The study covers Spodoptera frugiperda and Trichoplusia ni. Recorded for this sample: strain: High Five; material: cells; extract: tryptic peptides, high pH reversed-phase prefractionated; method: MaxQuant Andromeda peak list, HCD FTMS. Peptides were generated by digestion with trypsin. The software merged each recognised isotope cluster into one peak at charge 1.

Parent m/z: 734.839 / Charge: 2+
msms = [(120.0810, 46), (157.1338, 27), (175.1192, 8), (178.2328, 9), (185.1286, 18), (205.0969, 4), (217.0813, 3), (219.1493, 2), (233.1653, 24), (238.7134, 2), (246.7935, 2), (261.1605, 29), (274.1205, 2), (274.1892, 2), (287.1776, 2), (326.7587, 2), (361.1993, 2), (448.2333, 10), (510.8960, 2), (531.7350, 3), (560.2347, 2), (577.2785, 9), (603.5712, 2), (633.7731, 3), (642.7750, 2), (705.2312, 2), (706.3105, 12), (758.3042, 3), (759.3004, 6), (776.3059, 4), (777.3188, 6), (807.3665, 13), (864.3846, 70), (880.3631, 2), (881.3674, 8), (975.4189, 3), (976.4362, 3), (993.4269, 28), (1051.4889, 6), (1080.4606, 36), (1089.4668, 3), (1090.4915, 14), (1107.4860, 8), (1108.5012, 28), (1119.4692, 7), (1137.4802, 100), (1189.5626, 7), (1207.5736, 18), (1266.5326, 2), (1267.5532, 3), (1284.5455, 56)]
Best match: ALFGSEGTEESWR
Reliability: very high
Modified residues: none
Calculated mass: 1467.6630 Da
Explained peaks:
- 120.0810: Imm-F
- 157.1338: a2
- 175.1192: y1
- 185.1286: b2
- 205.0969: int(FG)
- 217.0813: int(SE)
- 233.1653: int(LF-CO)
- 261.1605: int(LF)
- 274.1205: int(SW)
- 361.1993: y2
- 448.2333: y3
- 531.7350: y9-H2O^2+
- 560.2347: y10-H2O^2+
- 577.2785: y4
- 633.7731: y11-H2O^2+
- 642.7750: y11^2+
- 706.3105: y5
- 807.3665: y6
- 864.3846: y7
- 975.4189: y8-H2O
- 993.4269: y8
- 1080.4606: y9
- 1119.4692: y10-H2O
- 1137.4802: y10
- 1266.5326: y11-H2O
- 1284.5455: y11